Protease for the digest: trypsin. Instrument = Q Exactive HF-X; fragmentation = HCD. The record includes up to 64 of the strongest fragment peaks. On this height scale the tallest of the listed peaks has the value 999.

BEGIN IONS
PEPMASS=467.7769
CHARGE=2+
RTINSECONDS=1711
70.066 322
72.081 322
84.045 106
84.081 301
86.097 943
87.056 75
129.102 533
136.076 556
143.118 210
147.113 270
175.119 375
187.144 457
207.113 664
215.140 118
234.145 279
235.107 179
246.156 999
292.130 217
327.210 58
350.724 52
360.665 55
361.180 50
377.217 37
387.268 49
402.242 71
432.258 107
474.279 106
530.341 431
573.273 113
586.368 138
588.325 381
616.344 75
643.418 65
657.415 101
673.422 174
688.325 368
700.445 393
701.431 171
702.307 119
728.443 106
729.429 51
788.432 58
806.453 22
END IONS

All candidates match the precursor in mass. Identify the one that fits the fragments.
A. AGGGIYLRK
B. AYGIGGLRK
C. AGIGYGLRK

Option B.

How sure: high
Interpreted peaks: y1 +K = 147.113; y5 = 530.341; y6 +I = 643.418; y7 +G = 700.445; y7^2+ = 350.724; y8^2+ +Y = 432.258; b2 +AY = 235.107; b3 +G = 292.130; b8 = 788.432; y1-H2O = 129.102; a2 = 207.113; imm(K-NH3) = 84.081; imm(L/I) = 86.097; imm(Y) = 136.076